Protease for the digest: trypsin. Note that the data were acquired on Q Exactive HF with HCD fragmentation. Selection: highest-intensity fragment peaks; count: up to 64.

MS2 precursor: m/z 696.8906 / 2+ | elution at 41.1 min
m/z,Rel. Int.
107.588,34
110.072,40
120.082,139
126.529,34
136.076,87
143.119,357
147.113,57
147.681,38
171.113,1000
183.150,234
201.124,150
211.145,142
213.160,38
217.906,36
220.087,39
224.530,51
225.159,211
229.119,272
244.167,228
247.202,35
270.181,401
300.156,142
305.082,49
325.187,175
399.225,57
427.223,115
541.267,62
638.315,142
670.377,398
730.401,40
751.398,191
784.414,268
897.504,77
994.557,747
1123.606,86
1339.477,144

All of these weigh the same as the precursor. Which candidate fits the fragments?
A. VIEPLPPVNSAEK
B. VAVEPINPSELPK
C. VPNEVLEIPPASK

B

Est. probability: 99%
Peak labels: 143.119 a2; 147.113 y1; 171.113 b2; 183.150 int PI-CO; 201.124 int VE-CO; 211.145 int PI; 229.119 int VE; 244.167 y2; 270.181 b3; 300.156 int AVE; 325.187 int PIN; 399.225 b4; 638.315 int PINPSE; 670.377 y6; 784.414 y7; 897.504 y8; 994.557 y9; 1123.606 y10